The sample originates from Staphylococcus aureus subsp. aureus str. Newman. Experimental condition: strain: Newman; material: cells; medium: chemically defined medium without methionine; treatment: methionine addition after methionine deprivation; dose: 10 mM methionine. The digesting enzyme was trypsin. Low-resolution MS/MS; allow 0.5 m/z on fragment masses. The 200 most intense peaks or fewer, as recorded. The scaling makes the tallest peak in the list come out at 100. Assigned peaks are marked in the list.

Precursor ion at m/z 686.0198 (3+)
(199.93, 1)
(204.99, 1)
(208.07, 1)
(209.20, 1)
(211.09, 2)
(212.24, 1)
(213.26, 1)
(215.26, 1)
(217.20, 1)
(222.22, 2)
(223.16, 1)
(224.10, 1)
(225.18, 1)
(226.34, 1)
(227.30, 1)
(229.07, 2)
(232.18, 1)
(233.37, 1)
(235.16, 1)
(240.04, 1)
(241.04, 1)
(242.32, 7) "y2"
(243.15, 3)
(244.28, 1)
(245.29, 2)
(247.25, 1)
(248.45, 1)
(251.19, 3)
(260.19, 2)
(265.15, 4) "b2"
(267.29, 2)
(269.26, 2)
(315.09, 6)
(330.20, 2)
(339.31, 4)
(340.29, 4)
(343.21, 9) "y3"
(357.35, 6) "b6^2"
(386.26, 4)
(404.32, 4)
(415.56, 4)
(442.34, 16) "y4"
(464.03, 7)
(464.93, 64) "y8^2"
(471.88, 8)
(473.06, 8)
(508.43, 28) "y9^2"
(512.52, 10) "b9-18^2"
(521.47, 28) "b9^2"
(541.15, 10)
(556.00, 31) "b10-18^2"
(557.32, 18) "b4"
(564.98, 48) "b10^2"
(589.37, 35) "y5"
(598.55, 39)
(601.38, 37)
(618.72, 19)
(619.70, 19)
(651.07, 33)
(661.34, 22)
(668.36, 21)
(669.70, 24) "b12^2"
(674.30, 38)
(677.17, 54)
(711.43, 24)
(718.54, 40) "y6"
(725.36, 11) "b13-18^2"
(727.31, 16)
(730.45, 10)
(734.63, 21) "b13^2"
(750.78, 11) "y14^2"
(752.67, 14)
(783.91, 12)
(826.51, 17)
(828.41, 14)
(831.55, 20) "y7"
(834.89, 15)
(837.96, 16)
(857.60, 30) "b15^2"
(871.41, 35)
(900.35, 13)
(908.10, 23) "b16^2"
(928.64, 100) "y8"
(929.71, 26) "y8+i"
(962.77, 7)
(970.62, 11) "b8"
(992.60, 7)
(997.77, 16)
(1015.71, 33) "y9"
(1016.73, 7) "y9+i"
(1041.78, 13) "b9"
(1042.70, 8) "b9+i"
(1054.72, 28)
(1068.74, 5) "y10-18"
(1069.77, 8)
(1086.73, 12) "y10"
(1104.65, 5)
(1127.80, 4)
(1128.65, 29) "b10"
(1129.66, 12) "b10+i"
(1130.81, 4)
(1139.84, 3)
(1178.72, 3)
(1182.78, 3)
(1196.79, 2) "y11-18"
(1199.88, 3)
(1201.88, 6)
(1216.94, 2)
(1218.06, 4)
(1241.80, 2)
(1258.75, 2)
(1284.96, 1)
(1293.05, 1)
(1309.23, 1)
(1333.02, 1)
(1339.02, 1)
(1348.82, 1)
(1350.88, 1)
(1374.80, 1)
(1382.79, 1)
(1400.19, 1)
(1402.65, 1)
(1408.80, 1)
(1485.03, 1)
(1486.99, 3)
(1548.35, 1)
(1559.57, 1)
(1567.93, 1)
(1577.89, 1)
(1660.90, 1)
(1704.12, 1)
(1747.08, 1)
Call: K[Label:13C(6)15N(2)]QYEVGEQASPIEFVTGR[Label:13C(6)15N(4)], probability 99%
Calculated mass: 2055.0392 Da | Mass error: -0.8 ppm | Share of listed intensity explained: 52% | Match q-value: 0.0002 | From protein: GTP diphosphokinase (NWMN_0876, A0A0H3KBW0) | Protein positions: 27-44 | Organism: Staphylococcus aureus | Measured neutral mass: 2055.038 Da | Stretches of unproven order: K1-Q2, Y3-E4, V5-G6, E7-Q8, G17-R18